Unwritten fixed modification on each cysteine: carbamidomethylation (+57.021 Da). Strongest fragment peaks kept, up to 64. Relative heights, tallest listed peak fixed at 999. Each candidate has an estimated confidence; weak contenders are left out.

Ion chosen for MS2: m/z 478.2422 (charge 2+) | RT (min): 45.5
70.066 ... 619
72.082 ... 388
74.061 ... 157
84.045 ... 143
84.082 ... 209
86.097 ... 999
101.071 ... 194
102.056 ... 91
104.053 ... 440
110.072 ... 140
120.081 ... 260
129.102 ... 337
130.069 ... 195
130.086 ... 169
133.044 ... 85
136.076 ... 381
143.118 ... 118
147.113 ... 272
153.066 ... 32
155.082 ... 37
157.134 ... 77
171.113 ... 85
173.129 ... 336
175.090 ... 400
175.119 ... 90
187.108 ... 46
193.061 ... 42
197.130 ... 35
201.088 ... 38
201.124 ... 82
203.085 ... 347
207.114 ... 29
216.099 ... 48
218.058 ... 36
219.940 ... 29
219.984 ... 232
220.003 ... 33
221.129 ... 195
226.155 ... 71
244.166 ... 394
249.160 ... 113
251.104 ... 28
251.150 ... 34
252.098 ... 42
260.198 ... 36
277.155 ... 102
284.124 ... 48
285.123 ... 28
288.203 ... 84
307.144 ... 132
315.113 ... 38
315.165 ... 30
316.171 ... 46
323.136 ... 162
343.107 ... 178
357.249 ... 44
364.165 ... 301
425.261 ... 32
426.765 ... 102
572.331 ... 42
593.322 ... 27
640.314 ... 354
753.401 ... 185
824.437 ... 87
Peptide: MAIYLGCK, secure
Modified residues: only the fixed ones; Elemental formula: C42H70N10O11S2; Calculated mass: 954.4667 Da; Matched intensity: 51%; Cleavages seen: 6 of 7; Precursor neutral mass: 954.470 Da; Stretches of unproven order: Y4-L5
Fragment matches: 84.082 is imm. K-NH3, 86.097 is imm. L/I, 104.053 is imm. M, 129.102 is y1-H2O, 130.086 is y1-NH3, 133.044 is imm. C(cam), 136.076 is imm. Y, 143.118 is LG-CO internal, 147.113 is y1, 171.113 is LG internal, 175.090 is a2, 203.085 is b2, 218.058 is GC internal, 249.160 is IY-CO internal, 277.155 is IY internal, 307.144 is y2, 316.171 is b3, 364.165 is y3, 640.314 is y5, 753.401 is y6, 824.437 is y7

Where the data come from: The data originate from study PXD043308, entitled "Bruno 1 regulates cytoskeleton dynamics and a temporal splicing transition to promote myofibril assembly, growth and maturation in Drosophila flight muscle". Sample origin: Drosophila melanogaster. Recorded for this sample: material: flight muscle. Protease for the digest: trypsin. How were the spectra acquired? On Q Exactive HF, using HCD.